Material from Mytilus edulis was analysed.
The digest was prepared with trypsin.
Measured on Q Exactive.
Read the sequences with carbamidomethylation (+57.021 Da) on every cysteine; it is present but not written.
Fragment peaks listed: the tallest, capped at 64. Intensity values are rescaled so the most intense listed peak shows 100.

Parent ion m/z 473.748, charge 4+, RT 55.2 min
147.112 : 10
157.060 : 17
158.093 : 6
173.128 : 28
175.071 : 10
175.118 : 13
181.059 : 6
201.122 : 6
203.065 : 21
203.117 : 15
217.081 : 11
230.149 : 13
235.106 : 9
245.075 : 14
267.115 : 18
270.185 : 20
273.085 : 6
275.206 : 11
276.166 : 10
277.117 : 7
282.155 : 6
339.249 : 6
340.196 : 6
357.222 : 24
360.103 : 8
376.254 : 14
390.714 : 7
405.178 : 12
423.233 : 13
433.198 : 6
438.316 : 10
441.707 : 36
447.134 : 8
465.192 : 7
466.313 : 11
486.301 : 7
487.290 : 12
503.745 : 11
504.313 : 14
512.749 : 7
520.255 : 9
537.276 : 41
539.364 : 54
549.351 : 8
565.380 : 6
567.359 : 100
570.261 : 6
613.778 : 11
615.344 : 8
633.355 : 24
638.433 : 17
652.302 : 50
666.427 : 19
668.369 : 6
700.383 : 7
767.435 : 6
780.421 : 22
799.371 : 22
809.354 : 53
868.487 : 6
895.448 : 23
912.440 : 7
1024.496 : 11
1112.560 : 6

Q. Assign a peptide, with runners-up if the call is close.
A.
* TVRPLVSDEDFEQTKK, probability 99%

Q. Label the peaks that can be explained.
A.
147.112	y1
275.206	y2
376.254	y3
504.313	y4
633.355	y5
780.421	y6
390.714	y6 2+
895.448	y7
1024.496	y8
512.749	y8 2+
570.261	y9 2+
613.778	y10 2+
201.122	b2
357.222	b3
567.359	b5
666.427	b6
868.487	b8
1112.560	b10
486.301	y4-H2O
487.290	y4-NH3
615.344	y5-H2O
503.745	y8-H2O 2+
340.196	b3-NH3
549.351	b5-H2O
173.128	a2
539.364	a5
638.433	a6
175.071	SD-CO internal
203.065	SD internal
217.081	DE-CO internal
230.149	TK internal
245.075	DE internal
277.117	FE internal
360.103	DED internal
405.178	FEQ internal
447.134	SDED internal
466.313	VRPL internal

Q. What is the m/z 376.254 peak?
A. What appears at m/z 376.254 is y3, namely the last 3 residues (TKK), charge 1+.

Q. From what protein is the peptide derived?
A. NADH dehydrogenase [ubiquinone] iron-sulfur protein 4, mitochondrial (MEDL_4373, A0A8S3Q3B8), residues 54 to 69.